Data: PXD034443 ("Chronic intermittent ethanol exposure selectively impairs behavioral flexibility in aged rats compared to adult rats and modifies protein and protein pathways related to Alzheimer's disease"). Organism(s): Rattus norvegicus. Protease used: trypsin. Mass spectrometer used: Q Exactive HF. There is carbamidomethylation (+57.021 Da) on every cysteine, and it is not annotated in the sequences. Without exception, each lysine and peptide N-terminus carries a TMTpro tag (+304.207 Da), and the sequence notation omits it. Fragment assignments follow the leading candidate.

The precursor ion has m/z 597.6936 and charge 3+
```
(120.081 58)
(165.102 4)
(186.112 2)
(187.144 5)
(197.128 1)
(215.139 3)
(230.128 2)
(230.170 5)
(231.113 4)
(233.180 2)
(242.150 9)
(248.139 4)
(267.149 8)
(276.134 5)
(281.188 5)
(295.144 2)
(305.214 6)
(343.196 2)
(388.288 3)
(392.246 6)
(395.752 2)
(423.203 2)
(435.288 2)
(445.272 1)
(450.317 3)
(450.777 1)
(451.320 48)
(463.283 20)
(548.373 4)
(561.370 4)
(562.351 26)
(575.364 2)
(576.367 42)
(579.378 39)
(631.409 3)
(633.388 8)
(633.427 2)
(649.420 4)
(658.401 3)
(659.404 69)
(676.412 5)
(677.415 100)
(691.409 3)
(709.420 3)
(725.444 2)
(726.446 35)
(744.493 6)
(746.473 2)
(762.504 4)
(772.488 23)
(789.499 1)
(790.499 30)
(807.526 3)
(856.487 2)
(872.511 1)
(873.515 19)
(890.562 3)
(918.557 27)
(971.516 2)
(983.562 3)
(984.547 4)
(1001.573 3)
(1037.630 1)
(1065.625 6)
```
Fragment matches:
451.32  y1 +K
579.38  y2 +Q
726.45  y3 +F
873.52  y4 +F
1001.57  y5 +Q
392.25  b1 +S
463.28  b2 +A
576.37  b3 +L
677.42  b4 +T
790.50  b5 +I
918.56  b6 +Q
1065.63  b7 +F
561.37  y2-H2O
562.35  y2-NH3
709.42  y3-NH3
856.49  y4-NH3
984.55  y5-NH3
691.41  y9-H2O^2
445.27  b2-H2O
659.40  b4-H2O
772.49  b5-H2O
435.29  a2
548.37  a3
649.42  a4
762.50  a5
890.56  a6
1037.63  a7
187.14  internal LT-CO
197.13  internal LT-H2O
215.14  internal LT
242.15  internal IQ
248.14  internal QF-CO
267.15  internal FF-CO
276.13  internal QF
295.14  internal FF
343.20  internal TIQ
423.20  internal QFF
120.08  immonium F
305.21  cleaved tag
Rank 1: SALTIQFFQK
Confidence: secure, 99%
Precursor error: +0.1 ppm; Intensity explained: 89%; Species: Rattus norvegicus; Neutral mass: 1790.059 Da; Order taken from the database: none